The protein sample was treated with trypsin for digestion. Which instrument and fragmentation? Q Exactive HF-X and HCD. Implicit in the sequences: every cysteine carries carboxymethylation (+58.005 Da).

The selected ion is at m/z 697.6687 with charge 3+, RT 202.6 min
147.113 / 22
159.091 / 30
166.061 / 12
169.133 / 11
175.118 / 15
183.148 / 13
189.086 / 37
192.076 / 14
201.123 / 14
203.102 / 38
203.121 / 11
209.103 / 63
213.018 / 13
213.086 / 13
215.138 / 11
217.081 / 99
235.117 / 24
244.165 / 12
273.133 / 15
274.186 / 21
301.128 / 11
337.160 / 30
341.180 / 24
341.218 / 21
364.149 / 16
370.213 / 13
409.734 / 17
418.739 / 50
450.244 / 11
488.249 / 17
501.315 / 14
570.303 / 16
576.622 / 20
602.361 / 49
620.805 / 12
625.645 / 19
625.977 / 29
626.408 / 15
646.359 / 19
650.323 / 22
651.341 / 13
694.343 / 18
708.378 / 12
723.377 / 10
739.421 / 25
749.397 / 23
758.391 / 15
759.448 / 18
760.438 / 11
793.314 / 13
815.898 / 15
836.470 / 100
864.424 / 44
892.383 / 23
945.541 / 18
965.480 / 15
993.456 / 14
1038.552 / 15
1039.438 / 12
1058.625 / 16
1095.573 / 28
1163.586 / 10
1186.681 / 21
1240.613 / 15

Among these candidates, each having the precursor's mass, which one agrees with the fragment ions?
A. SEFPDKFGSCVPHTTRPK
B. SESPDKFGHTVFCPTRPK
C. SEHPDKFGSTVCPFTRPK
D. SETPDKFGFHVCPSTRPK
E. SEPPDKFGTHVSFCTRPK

SEFPDKFGSCVPHTTRPK, candidate A.

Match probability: 0.99
Ion assignments:
| m/z | ion |
|---|---|
| 147.113 | y1 |
| 189.086 | a2 |
| 203.102 | internal TT |
| 213.086 | internal PD |
| 217.081 | b2 |
| 235.117 | internal PH |
| 244.165 | y2 |
| 341.180 | internal PDK |
| 364.149 | b3 |
| 370.213 | y6^2 |
| 409.734 | y7-H2O^2 |
| 418.739 | y7^2 |
| 488.249 | internal FPDK |
| 501.315 | y4 |
| 576.622 | y15^3 |
| 602.361 | y5 |
| 620.805 | y11^2 |
| 625.645 | y16^3 |
| 625.977 | y16^3 isotope |
| 694.343 | y12^2 |
| 739.421 | y6 |
| 758.391 | y13^2 |
| 815.898 | y14^2 |
| 836.470 | y7 |
| 864.424 | y15^2 |
| 1240.613 | y11 |